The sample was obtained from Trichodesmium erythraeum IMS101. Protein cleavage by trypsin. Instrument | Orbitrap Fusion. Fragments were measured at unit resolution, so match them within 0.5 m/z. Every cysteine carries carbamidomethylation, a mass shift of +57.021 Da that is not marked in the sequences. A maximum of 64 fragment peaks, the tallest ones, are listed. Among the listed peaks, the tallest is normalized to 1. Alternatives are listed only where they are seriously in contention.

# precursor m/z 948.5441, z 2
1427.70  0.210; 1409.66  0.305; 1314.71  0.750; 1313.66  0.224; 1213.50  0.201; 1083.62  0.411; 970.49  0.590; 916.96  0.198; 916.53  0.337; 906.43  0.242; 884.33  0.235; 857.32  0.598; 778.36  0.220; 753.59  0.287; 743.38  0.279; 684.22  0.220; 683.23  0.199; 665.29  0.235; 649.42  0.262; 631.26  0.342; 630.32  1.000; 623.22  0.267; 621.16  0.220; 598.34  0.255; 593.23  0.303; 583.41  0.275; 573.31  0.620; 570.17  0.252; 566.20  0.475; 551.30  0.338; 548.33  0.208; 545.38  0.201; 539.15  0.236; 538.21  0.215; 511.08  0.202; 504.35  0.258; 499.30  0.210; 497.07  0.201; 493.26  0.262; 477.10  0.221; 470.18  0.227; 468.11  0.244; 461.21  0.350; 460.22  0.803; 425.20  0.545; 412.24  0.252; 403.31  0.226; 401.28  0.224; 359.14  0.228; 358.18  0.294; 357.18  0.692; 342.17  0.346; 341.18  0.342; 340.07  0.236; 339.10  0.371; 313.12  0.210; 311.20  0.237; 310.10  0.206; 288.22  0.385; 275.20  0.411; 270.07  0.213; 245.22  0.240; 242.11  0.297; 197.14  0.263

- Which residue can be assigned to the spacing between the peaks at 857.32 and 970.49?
  gap=113.17; residue=leucine or isoleucine (L/I); residue mass=113.08

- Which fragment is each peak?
  275.20 = y3, 403.31 = y4, 460.22 = y5, 573.31 = y6, 630.32 = y7, 743.38 = y8, 857.32 = y9, 970.49 = y10, 1083.62 = y11, 1313.66 = y13, 242.11 = b2, 357.18 = b3, 470.18 = b4, 583.41 = b5, 684.22 = b6, 339.10 = b3-H2O, 566.20 = b5-NH3, 631.26 = y7 iso1

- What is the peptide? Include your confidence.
  QLDILTELINIGIGQGAK [almost certain, 99%]

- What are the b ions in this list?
  b2, b3, b4, b5 and b6.